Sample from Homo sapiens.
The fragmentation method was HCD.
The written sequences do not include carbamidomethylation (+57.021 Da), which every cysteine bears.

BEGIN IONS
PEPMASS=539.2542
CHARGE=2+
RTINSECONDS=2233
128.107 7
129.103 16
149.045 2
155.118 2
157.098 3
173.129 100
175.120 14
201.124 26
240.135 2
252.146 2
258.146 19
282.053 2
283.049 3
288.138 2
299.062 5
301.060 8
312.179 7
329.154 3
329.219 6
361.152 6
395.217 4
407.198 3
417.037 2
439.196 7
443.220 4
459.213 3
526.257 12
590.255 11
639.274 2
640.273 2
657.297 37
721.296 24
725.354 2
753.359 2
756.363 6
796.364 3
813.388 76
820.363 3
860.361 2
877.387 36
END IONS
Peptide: TVGVMM[+15.9949]MHR [likely, 80%]; TVGVMMM[+15.9949]HR [long shot, 15%]
The peaks do not settle the modification site.
Protein match: Serpin H1 (SERPINH1, P50454) | Precursor neutral mass: 1076.494 Da
Annotation (top candidate):
129.103,int. VG-CO
157.098,int. VG
173.129,a2+
175.120,y1+
201.124,b2+
240.135,b3-H2O+
258.146,b3+
288.138,int. GVM
312.179,y2+
329.154,y5-CH4SO++
361.152,y5++
407.198,y7-CH4SO++
439.196,y7++
443.220,y3+
526.257,y4-CH4SO+
590.255,y4+
657.297,y5-CH4SO+
721.296,y5+
756.363,y6-CH4SO+
813.388,y7-CH4SO+
820.363,y6+
860.361,y7-NH3+
877.387,y7+